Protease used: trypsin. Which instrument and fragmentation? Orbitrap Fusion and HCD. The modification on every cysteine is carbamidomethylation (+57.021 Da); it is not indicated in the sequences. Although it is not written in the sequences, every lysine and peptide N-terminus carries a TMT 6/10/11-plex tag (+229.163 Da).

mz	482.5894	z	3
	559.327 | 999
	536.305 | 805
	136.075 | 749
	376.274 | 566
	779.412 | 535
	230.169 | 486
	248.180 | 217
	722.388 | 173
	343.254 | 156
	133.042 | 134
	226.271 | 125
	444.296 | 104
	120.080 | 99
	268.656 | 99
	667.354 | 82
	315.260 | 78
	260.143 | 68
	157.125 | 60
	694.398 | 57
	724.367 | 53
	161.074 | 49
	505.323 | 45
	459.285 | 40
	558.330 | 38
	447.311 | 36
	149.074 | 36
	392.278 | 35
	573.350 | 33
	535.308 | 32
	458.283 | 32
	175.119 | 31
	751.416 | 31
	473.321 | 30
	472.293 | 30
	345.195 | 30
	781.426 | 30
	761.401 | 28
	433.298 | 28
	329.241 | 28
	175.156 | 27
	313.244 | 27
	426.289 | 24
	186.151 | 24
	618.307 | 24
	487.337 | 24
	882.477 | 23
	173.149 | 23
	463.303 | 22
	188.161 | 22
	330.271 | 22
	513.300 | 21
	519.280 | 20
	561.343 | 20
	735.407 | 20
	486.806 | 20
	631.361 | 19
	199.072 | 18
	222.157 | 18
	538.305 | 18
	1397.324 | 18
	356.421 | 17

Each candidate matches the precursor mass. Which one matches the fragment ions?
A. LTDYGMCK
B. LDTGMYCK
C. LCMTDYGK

Choice A (LTDYGMCK). How many b and y ions does each candidate match? 9 for A, 6 for B and 3 for C.

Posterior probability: 0.99
Labelled peaks: 376.274 y(1), 536.305 y(2), 268.656 y(2)^2, 724.367 y(4), 343.254 b(1), 444.296 b(2), 559.327 b(3), 722.388 b(4), 779.412 b(5), 519.280 y(2)-NH3, 260.143 y(2)-NH3^2, 426.289 b(2)-H2O, 761.401 b(5)-H2O, 315.260 a(1), 694.398 a(4), 751.416 a(5), 133.042 C(cam) immonium, 136.075 Y immonium, 230.169 cleaved tag